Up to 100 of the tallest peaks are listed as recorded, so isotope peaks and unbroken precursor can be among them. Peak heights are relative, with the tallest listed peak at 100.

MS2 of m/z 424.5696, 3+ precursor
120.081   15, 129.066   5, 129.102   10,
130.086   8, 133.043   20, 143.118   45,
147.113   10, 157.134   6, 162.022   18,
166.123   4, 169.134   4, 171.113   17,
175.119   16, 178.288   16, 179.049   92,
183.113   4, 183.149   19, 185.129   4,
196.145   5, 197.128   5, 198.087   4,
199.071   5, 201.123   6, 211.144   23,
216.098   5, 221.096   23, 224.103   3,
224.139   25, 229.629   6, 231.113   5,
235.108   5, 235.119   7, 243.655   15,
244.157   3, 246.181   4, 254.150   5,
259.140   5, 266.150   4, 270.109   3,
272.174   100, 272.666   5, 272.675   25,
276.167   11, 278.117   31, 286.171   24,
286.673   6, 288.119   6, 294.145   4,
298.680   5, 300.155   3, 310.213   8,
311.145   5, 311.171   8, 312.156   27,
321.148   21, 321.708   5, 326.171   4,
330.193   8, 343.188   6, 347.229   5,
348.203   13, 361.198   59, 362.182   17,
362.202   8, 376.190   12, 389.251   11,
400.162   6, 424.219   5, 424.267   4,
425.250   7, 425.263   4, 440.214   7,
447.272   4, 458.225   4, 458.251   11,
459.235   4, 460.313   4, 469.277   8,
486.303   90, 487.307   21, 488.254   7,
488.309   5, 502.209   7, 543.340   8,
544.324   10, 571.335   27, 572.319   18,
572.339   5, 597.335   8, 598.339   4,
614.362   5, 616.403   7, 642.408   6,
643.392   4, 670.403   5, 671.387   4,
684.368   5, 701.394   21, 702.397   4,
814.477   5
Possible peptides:
#1 GLESALSQPLTR [near certain]
Modified residues: none
Formula: C54H94N16O19
Precursor error: -0.9 ppm
Explained intensity: 26%
Protein match: Uncharacterized chaperone protein YegD (yegD, P36928)
Observed mass: 1270.687 Da
Order not shown by the fragments: G1-L2, S4-A5
Labelled peaks: 143.12 = a2, 171.11 = b2, 175.12 = y1, 243.66 = y4²⁺, 244.16 = y4²⁺ iso1, 259.14 = y2-NH3, 270.11 = int ESA-H2O, 276.17 = y2, 288.12 = int ESA, 298.68 = y5-H2O²⁺, 300.16 = b3, 389.25 = y3, 440.21 = b5-H2O, 458.23 = b5, 469.28 = y4-NH3, 486.30 = y4, 487.31 = y4 iso1, 488.31 = y4 iso2, 597.34 = y5-NH3, 598.34 = y5-NH3 iso1, 614.36 = y5, 684.37 = y6-NH3, 701.39 = y6, 702.40 = y6 iso1, 814.48 = y7

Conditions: This one is from Escherichia coli. Conditions of this sample: run type: fraction series; strain: K12; material: affinity pull-down eluate from cell lysate; genotype: SPA-tagged rpoB; treatment: anti-FLAG pull-down, bait RpoB; extract: sulfo-SDA crosslinked tryptic peptides, peptide size exclusion fraction; fraction: SEC fraction 11. Proteins were subjected to digestion with trypsin. MS/MS acquired on Orbitrap Fusion Lumos.